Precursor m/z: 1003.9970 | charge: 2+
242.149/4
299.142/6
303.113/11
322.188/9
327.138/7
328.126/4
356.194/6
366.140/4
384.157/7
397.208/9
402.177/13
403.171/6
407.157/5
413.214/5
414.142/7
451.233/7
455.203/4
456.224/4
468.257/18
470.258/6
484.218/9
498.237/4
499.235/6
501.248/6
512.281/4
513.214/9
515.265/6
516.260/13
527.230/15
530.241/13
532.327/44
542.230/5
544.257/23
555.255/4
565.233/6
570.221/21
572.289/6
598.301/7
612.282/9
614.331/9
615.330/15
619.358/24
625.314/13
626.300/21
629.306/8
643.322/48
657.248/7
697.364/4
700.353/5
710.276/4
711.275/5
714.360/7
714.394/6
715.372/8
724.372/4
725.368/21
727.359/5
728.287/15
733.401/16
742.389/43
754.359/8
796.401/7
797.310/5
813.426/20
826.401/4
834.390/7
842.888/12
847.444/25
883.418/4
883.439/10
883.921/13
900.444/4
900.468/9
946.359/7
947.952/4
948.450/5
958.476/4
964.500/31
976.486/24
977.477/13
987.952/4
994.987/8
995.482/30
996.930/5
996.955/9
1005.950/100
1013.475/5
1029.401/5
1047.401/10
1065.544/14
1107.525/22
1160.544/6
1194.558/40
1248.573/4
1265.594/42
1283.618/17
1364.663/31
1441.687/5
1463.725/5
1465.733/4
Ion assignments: 242.149 (b2+), 303.113 (int NGM), 322.188 (y2+), 356.194 (b3+), 413.214 (b4+), 516.260 (a5+), 527.230 (b5-NH3+), 532.327 (y4+), 544.257 (b5+), 615.330 (a6+), 619.358 (y5+), 625.314 (b6-H2O+), 626.300 (b6-NH3+), 643.322 (b6+), 714.394 (a7+), 724.372 (b7-H2O+), 725.368 (b7-NH3+), 733.401 (y6+), 742.389 (b7+), 796.401 (b8-NH3+), 813.426 (b8+), 826.401 (y15++), 847.444 (y7+), 883.418 (y16++), 883.439 (b9-NH3+), 900.468 (b9+), 958.476 (y8-H2O+), 976.486 (y8+), 994.987 (precursor-H2O++), 995.482 (precursor-NH3++), 1107.525 (y9+), 1160.544 (b11+), 1194.558 (y10+), 1248.573 (y11-NH3+), 1265.594 (y11+), 1364.663 (y12+), 1463.725 (y13+)
Proposed sequence: LQNGMVVASMENNSPIFR - 98%
Modifications: none | Theoretical neutral mass: 2005.9714 Da | Mass error: +4.0 ppm | Explained intensity: 52% | Backbone bonds with an ion: 14 of 17

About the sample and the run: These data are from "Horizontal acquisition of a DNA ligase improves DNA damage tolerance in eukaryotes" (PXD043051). Biological source: Adineta vaga. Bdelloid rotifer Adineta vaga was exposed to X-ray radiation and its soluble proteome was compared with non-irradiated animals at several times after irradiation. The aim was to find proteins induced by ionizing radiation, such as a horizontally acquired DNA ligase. The sample: material: whole animal soluble protein extract. The peptides result from digestion with trypsin. Instrument of acquisition: timsTOF Pro.